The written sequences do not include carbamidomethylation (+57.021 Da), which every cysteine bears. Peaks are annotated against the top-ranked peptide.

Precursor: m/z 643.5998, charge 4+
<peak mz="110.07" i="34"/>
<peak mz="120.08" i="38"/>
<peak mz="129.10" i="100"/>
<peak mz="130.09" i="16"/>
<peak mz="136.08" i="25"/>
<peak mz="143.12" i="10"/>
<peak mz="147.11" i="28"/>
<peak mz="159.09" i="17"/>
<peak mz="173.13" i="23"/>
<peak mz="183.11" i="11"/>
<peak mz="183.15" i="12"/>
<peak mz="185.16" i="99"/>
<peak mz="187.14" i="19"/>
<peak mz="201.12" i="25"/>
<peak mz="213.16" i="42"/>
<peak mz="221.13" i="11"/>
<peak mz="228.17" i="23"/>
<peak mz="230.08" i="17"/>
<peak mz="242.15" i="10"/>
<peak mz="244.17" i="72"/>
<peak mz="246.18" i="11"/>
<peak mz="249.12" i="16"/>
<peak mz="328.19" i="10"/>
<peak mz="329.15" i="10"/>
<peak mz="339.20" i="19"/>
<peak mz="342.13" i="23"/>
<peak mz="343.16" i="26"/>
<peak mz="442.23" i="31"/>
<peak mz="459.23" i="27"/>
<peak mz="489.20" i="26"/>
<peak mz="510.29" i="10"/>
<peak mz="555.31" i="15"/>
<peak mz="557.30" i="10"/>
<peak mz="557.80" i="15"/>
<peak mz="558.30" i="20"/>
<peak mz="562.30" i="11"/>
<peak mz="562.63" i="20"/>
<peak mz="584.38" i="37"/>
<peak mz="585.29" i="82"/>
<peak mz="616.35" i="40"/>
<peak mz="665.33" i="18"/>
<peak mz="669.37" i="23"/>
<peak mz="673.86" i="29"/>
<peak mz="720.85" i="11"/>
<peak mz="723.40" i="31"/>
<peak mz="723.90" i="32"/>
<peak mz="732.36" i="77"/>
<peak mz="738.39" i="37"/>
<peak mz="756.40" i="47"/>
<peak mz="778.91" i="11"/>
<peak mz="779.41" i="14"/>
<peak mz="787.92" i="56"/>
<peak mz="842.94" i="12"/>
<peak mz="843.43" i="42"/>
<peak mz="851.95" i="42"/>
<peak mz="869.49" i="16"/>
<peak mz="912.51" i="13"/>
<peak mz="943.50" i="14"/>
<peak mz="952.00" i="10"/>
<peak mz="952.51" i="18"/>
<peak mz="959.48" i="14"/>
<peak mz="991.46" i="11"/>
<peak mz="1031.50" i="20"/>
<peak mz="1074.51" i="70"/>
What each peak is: {"110.07": "imm H", "129.10": "y1-H2O", "130.09": "y1-NH3", "147.11": "y1", "159.09": "imm W", "228.17": "y2-H2O", "244.17": "y4^2+", "246.18": "y2", "339.20": "int PLQ", "459.23": "b4", "584.38": "y5", "616.35": "y10^2+", "669.37": "b6", "673.86": "y11^2+", "723.40": "y12^2+", "723.90": "y12^2+ M+1", "738.39": "b7-H2O", "756.40": "b7", "778.91": "y13-H2O^2+", "779.41": "y13-NH3^2+", "787.92": "y13^2+", "842.94": "y14-H2O^2+", "843.43": "y14-NH3^2+", "851.95": "y14^2+", "869.49": "b8", "943.50": "y16-NH3^2+", "952.00": "y16^2+", "952.51": "y16^2+ M+1"}
Candidate: KWSGPLSLQEVDERPQHPLQVK (99%)
Modified residues: none
Formula: C115H183N33O34
Monoisotopic mass: 2570.3605 Da
Error: +3.7 ppm
Backbone bonds with an ion: 12 of 21
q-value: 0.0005
Protein: Phosphatidylethanolamine-binding protein 1 (PEBP1, P13696)
Specificity: one end was not made by the enzyme
Residues whose order the peaks leave open: K1-G4, P5-L6, E13-H17, L19-Q20

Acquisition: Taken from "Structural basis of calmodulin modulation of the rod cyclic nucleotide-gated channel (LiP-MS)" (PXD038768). In terms of species, the sample is from Bos taurus. Recorded for this sample: material: rod outer segment membranes. The protease here was trypsin. The instrument was Orbitrap Exploris 480, and the fragmentation method was HCD.